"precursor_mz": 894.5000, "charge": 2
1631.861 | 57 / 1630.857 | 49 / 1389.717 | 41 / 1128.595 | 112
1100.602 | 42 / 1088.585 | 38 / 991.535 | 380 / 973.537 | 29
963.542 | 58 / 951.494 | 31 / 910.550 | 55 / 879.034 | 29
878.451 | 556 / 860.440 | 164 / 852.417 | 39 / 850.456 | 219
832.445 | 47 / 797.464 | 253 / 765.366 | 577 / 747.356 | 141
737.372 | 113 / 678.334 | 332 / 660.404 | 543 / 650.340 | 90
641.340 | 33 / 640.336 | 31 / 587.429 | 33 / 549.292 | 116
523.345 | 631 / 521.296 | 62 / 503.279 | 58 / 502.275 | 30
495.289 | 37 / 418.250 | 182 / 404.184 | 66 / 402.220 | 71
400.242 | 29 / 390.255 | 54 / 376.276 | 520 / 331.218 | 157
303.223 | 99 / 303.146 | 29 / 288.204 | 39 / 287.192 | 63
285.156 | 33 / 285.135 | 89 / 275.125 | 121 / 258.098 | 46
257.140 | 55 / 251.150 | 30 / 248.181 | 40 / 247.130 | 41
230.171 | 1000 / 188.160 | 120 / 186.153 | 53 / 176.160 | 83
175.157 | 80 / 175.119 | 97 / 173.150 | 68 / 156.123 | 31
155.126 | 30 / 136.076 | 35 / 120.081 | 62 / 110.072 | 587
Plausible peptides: {"[+229.1629]-TSMESLIHHFK[+229.1629]": 0.99}
Modified residues: a TMT 6/10/11-plex tag on the N-terminus and a TMT 6/10/11-plex tag on K11 | Cleavages seen: 10 of 10 | Protein match: NADH dehydrogenase [ubiquinone] iron-sulfur protein 2, mitochondrial (Ndufs2, Q91WD5) | Position in protein: 373-383 | Protein's organism: Mus musculus | Observed mass: 1786.985 Da | Order not shown by the fragments: none
Annotation:
y1: 376.276
y2: 523.345
y3: 660.404
y4: 797.464
y5: 910.550
b1: 331.218
b2: 418.250
b3: 549.292
b4: 678.334
b5: 765.366
b6: 878.451
b7: 991.535
b8: 1128.595
b2-18: 400.242
b5-18: 747.356
b6-18: 860.440
a1: 303.223
a2: 390.255
a3: 521.296
a4: 650.340
a5: 737.372
a6: 850.456
a7: 963.542
a8: 1100.602
internal HH-28: 247.130
internal IH: 251.150
internal HF-28: 257.140
internal HH: 275.125
internal HF: 285.135
immonium H: 110.072
immonium F: 120.081
intact tag: 230.171

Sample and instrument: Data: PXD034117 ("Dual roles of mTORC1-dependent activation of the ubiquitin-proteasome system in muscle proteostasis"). Organism(s): Mus musculus. Sample conditions: material: skeletal muscle. Peptides were produced with trypsin as the protease. Run on Q Exactive HF.